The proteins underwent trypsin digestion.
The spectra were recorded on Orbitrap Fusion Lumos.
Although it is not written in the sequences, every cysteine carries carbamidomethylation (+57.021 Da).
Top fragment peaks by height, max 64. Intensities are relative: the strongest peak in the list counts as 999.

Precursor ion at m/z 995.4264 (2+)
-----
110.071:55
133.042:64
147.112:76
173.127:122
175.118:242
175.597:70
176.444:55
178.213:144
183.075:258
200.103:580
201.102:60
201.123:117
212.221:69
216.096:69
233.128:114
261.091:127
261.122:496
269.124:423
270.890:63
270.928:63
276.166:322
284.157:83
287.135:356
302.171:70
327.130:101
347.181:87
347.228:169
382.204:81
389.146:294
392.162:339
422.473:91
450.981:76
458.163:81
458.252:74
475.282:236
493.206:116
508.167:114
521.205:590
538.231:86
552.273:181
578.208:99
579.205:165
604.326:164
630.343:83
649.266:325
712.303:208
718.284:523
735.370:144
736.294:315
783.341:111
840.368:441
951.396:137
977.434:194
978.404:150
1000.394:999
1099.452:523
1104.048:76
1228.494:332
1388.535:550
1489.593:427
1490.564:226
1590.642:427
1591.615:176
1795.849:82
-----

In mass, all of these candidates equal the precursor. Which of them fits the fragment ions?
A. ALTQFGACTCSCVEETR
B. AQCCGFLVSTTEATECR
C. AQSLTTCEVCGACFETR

C.

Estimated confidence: 99%
Annotated peaks: 175.118: y1, 276.166: y2, 552.273: y4, 712.303: y5, 783.341: y6, 840.368: y7, 1000.394: y8, 1099.452: y9, 1228.494: y10, 1388.535: y11, 1489.593: y12, 1590.642: y13, 200.103: b2, 287.135: b3, 736.294: y12-H2O^2, 951.396: y16-NH3^2, 183.075: b2-NH3, 269.124: b3-H2O, 382.204: b4-H2O, 173.127: internal SL-CO, 201.123: internal SL, 216.096: internal QS, 284.157: internal SLT-H2O, 302.171: internal SLT, 389.146: internal CEV, 133.042: Imm-C(cam)